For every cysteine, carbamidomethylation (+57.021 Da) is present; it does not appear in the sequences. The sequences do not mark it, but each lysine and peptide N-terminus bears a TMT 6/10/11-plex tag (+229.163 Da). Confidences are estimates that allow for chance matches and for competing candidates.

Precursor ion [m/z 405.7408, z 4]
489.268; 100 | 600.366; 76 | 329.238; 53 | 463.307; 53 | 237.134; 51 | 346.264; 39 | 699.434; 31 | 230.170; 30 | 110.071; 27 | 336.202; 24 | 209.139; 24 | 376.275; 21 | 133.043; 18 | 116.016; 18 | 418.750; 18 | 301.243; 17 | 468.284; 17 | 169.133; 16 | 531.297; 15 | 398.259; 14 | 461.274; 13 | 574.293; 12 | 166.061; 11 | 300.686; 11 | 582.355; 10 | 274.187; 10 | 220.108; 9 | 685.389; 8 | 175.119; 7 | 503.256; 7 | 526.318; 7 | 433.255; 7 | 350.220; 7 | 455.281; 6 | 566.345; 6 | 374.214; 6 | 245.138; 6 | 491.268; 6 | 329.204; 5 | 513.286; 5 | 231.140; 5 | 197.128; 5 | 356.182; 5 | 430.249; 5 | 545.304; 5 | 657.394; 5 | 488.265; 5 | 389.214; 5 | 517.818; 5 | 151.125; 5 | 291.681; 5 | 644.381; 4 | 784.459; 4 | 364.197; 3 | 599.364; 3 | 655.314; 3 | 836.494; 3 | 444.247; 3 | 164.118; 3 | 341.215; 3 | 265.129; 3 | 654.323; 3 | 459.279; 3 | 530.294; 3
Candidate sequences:
* VCPVVHVHSK	99%
Mods: only the fixed ones
Theoretical neutral mass: 1618.9383 Da
Precursor mass error: -2.6 ppm
Explained intensity: 73%
Bonds covered: 9 of 9
Protein's organism: Chaetomium thermophilum
Neutral mass: 1618.934 Da
Identified fragments:
| m/z | ion |
|---|---|
| 110.071 | imm H |
| 133.043 | imm C(cam) |
| 169.133 | PV-CO internal |
| 197.128 | PV internal |
| 209.139 | VH-CO internal |
| 230.170 | whole tag |
| 237.134 | VH internal |
| 291.681 | y3-H2O 2+ |
| 300.686 | y3 2+ |
| 301.243 | a1 |
| 329.238 | b1 |
| 336.202 | VVH internal |
| 341.215 | y4-H2O 2+ |
| 350.220 | y4 2+ |
| 376.275 | y1 |
| 418.750 | y5 2+ |
| 433.255 | PVVH internal |
| 459.279 | y6-H2O 2+ |
| 461.274 | a2 |
| 463.307 | y2 |
| 468.284 | y6 2+ |
| 489.268 | b2 |
| 517.818 | y7 2+ |
| 566.345 | y8 2+ |
| 582.355 | y3-H2O |
| 600.366 | y3 |
| 657.394 | a4 |
| 685.389 | b4 |
| 699.434 | y4 |
| 784.459 | b5 |
| 836.494 | y5 |

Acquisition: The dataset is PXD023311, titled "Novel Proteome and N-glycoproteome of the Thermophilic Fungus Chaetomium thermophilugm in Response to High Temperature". The analysed material came from Thermochaetoides thermophila. The sample: strain: CGMCC 3.17990; material: mycelium; medium: CCM medium; time: 3 days growth; temperature: 30, 50 and 55 °C mixed in one TMT set; fraction: 3. Protease for the digest: trypsin. Spectra from Q Exactive Plus, fragmentation method HCD.